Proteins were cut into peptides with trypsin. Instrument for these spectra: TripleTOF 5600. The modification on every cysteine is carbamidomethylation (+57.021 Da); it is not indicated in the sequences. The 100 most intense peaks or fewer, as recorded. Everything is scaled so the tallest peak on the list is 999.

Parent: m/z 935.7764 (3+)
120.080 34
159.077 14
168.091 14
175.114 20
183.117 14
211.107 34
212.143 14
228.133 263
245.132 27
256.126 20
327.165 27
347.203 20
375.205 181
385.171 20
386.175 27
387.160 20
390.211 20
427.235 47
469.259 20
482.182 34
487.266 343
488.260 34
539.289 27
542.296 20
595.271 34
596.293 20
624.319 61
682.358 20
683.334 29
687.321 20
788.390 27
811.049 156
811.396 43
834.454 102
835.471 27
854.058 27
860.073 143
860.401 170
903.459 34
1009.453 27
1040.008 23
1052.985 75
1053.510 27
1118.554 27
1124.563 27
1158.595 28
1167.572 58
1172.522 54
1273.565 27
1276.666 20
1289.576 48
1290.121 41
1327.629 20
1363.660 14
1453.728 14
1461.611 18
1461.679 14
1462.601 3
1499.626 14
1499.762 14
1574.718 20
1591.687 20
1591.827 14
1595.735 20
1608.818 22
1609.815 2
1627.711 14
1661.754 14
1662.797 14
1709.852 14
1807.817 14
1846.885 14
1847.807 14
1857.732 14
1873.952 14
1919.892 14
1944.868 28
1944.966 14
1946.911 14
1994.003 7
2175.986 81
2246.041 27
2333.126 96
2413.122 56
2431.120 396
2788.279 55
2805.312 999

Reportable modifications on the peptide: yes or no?
Yes, it has phosphorylation on S19.

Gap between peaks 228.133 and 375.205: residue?
Gap of 147.072 observed, consistent with residue mass 147.068 for phenylalanine (F).

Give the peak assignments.
F immonium: 120.080
int. SA: 159.077
b2-NH3: 211.107
b2: 228.133
int. PSA: 256.126
int. PSAA: 327.165
a3: 347.203
b3: 375.205
y4: 390.211
y5-H2O: 469.259
y5: 487.266
y6: 624.319
b8: 788.390
y24 3+: 811.049
y8: 834.454
y9-H3PO4: 903.459
y19 2+: 1009.453
y20 2+: 1052.985
y23-H3PO4 2+: 1118.554
y11: 1172.522
y12: 1273.565
y25 2+: 1289.576
b13-NH3: 1327.629
y14-H3PO4: 1363.660
y15: 1574.718
y21: 2175.986
y24-H3PO4: 2333.126
y24-H2O: 2413.122
y24: 2431.120
precursor: 2805.312

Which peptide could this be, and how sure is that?
LNFPSAASSLQDLSTTGNS[Phospho]PLHPSAGR
How sure: almost certain
Alternatives: none close